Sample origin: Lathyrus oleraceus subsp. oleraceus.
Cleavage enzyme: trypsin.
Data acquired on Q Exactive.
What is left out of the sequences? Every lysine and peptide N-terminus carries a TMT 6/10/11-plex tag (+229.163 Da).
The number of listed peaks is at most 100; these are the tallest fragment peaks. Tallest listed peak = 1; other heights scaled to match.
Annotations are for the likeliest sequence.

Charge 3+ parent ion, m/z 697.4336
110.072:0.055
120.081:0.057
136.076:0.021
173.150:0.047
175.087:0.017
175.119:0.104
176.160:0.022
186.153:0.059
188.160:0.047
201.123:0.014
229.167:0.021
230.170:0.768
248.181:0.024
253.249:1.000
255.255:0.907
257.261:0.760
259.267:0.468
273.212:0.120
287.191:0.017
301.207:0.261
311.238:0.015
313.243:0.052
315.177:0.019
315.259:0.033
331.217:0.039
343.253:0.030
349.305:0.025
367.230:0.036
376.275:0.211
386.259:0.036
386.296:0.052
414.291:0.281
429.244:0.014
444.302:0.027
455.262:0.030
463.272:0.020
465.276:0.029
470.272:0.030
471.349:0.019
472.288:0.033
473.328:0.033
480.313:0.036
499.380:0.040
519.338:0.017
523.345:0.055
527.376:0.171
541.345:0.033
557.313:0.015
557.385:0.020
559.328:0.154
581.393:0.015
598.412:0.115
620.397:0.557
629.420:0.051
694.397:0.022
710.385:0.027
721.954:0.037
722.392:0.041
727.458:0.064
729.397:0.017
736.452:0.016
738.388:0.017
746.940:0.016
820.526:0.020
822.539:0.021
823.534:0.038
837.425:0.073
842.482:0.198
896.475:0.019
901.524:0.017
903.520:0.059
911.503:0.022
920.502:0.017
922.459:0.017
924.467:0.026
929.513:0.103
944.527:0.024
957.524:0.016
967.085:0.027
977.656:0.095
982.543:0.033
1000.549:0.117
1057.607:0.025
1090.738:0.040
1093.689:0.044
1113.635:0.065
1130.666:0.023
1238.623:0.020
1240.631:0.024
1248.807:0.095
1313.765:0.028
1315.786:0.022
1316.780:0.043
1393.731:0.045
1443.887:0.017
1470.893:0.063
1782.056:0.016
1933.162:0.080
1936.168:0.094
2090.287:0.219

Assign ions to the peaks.
376.28 [y1 +K] | 523.35 [y2 +F] | 620.40 [y3 +P] | 977.66 [y4 +K] | 1090.74 [y5 +L] | 581.39 [y6^2 +A] | 1248.81 [y7 +S] | 746.94 [y9^2 +ED] | 301.21 [b1 +A] | 414.29 [b2 +L] | 527.38 [b3 +L] | 598.41 [b4 +A] | 727.46 [b5 +E] | 842.48 [b6 +D] | 929.51 [b7 +S] | 1000.55 [b8 +A] | 1113.64 [b9 +L] | 1470.89 [b10 +K] | 911.50 [b7-18] | 982.54 [b8-18] | 273.21 [a1] | 386.30 [a2] | 499.38 [a3] | 901.52 [a7] | 2090.29 [precursor] | 629.42 [internal SALK] | 120.08 [F immonium] | 230.17 [whole tag]

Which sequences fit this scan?
ALLAEDSALKPFK (high)

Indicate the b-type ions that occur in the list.
b1, b2, b3, b4, b5, b6, b7, b8, b9 and b10.